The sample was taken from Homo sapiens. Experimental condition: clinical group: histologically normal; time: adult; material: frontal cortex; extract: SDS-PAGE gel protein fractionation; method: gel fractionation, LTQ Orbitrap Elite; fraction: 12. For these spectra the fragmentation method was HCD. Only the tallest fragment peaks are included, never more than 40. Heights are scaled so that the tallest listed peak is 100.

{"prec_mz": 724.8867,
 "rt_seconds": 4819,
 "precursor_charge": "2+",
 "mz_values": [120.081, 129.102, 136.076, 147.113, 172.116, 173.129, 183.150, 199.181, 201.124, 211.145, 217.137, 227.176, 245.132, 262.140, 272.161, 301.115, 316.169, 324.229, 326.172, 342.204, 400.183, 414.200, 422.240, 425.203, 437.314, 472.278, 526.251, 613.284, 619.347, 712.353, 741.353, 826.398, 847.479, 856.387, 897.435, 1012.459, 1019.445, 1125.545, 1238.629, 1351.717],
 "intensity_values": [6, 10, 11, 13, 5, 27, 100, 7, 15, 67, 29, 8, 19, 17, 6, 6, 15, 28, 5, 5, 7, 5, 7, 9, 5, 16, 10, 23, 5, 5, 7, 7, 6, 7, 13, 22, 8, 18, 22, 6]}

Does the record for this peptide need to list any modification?
Nope.

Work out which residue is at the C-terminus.
K = lysine.

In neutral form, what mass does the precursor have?
1447.759 Da. Working: subtract the proton mass 1.00728 from the m/z, then multiply by 2.

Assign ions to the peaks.
a2 at 183.150, b2 at 211.145, b3 at 324.229, y5 at 613.284, y9 at 1012.459, y11 at 1238.629, y10 at 1125.545, y2 at 262.140, y1 at 147.113, y8 at 897.435, Y immonium at 136.076, y1-H2O at 129.102, y4 at 526.251, y3 at 425.203, internal IL at 227.176, internal IL-CO at 199.181, internal DANV at 400.183, y7 at 826.398, y12 at 1351.717, internal DAN at 301.115, y6 at 712.353, internal LDAN at 414.200, b4 at 437.314, internal LLD at 342.204

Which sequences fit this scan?
PILLDANVSTYDK, high, 99%

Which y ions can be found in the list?
y1, y2, y3, y4, y5, y6, y7, y8, y9, y10, y11 and y12.

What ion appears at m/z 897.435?
m/z 897.435 is identified as y8, representing the last 8 residues (ANVSTYDK), charge 1+.

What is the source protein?
Syntaxin-binding protein 1 (STXBP1, P61764), residues 392 to 404.